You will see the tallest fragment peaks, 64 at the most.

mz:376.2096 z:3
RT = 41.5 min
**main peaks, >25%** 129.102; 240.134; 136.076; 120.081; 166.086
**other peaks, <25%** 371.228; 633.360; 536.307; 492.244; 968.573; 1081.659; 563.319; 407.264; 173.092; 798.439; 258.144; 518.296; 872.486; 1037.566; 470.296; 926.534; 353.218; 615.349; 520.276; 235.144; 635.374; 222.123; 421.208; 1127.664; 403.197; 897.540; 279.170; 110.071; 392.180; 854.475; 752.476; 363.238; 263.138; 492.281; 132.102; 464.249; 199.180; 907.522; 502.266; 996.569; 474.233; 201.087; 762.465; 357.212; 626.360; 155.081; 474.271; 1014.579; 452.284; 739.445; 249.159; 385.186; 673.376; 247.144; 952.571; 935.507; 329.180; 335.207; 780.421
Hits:
1. AEKYVEKLF	confident
Modified residues: none | Formula: C54H83N11O15 | Precursor mass error: -0.0 ppm | Matched intensity: 44% | Bond coverage: 7 of 8 | Protein: Zinc finger C3H1 domain-containing protein (ZFC3H1, O60293) | Organism: Homo sapiens
Assignments: 120.081 immonium F, 136.076 immonium Y, 166.086 y1, 173.092 a2, 201.087 b2, 279.170 y2, 329.180 b3, 353.218 internal EKL-H2O, 357.212 internal VEK, 371.228 internal EKL, 392.180 internal YVE, 403.197 internal EKY-H2O, 407.264 y3, 421.208 internal EKY, 464.249 a4, 470.296 internal VEKL, 474.233 b4-H2O, 492.244 b4, 518.296 y4-H2O, 520.276 internal EKYV, 536.307 y4, 635.374 y5, 780.421 y6-H2O, 798.439 y6, 926.534 y7, 1037.566 y8-H2O

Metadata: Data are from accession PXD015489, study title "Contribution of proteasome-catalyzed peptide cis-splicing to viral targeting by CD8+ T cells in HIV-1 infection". The biological source of the sample is Homo sapiens. The sample: strain: C8166; material: T cell line cells; treatment: uninfected; extract: HLA class I-bound peptides (W6/32 immunoprecipitation). Protease digestion: not performed. The instrument in this experiment was Orbitrap Fusion Lumos.